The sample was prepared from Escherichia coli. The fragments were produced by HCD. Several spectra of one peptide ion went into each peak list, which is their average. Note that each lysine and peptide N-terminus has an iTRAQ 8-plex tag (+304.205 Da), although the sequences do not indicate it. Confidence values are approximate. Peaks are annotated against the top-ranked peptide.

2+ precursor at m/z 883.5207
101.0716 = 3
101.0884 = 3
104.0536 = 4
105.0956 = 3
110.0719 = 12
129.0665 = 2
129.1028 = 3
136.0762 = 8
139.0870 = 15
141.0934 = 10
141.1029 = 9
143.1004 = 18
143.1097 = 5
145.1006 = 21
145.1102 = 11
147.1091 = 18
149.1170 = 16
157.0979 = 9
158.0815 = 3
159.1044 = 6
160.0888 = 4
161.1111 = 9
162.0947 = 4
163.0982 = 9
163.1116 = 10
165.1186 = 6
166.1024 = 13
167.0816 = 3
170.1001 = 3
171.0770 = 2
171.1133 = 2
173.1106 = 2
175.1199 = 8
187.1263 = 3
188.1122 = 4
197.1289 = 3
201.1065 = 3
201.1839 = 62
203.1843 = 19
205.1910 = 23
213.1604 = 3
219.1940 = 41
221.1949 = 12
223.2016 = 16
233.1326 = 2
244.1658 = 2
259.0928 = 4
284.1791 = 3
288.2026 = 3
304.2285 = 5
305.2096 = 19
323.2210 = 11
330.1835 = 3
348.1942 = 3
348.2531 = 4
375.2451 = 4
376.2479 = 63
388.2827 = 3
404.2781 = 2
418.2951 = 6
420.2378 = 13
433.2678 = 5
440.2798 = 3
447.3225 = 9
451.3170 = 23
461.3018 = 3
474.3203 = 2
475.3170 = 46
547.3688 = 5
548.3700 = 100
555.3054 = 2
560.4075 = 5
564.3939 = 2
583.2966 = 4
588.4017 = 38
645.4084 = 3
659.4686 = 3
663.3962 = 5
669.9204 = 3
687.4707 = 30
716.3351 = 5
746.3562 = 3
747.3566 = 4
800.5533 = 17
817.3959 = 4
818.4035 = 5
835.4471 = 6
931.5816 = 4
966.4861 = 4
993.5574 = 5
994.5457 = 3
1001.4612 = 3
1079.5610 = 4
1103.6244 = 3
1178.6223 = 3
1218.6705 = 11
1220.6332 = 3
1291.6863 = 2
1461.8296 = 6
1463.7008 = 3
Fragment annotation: 451.3170 y1 | 548.3700 y2 | 663.3962 y3 | 835.4471 y5 | 966.4861 y6 | 1079.5610 y7 | 1178.6223 y8 | 376.2479 b1 | 475.3170 b2 | 588.4017 b3 | 687.4707 b4 | 800.5533 b5 | 931.5816 b6 | 1103.6244 b8 | 1218.6705 b9 | 348.2531 a1 | 447.3225 a2 | 560.4075 a3 | 659.4686 a4 | 104.0536 imm. M | 305.2096 intact tag
Top candidate: AVIVIMGDDPK
Assignment confidence: confident
Modifications: only the fixed ones | Elemental formula: C65[13C]14H136N18[15N]2O22S | Share of listed intensity explained: 41% | Protein: Inner membrane lipoprotein DcrB (dcrB, P0AEE1) | Protein's organism: Escherichia coli | Residues the ladder does not order: G7-D8